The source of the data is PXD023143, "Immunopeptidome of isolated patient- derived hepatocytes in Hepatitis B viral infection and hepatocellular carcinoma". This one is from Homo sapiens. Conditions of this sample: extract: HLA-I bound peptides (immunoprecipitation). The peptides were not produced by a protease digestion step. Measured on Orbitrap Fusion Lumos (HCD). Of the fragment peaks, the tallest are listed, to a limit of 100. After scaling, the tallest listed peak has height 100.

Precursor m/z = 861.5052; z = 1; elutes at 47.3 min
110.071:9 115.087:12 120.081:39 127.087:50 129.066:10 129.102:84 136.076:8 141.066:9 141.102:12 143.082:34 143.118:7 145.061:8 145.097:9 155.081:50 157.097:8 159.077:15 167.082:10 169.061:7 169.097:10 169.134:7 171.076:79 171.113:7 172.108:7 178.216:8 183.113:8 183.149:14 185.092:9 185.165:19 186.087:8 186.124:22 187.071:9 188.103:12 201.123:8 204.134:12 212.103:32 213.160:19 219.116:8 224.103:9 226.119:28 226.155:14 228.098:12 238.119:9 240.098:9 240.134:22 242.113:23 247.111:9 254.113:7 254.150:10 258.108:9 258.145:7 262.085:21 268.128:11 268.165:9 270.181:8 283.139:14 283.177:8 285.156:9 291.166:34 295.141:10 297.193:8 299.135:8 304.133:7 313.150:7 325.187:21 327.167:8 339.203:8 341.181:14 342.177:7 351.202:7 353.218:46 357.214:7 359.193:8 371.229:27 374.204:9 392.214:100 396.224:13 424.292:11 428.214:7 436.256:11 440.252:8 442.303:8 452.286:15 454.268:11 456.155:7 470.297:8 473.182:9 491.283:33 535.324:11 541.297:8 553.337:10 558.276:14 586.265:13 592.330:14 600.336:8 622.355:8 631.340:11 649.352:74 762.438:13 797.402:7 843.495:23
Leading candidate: VIGTVTSGK [secure]
Precursor mass error: +1.4 ppm
Share of listed intensity explained: 39%
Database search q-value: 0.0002
Protein's organism: Homo sapiens
Measured neutral mass: 860.498 Da
Ions assigned: 129.102 y1-H2O, 185.165 a2, 186.124 y2-H2O, 204.134 y2, 213.160 b2, 240.134 internal-GTV-H2O, 258.145 internal-GTV, 270.181 b3, 291.166 y3, 353.218 b4-H2O, 359.193 internal-GTVT, 371.229 b4, 374.204 y4-H2O, 392.214 y4, 442.303 a5, 452.286 b5-H2O, 470.297 b5, 491.283 y5, 553.337 b6-H2O, 592.330 y6, 631.340 y7-H2O, 649.352 y7, 762.438 y8, 843.495 precursor-H2O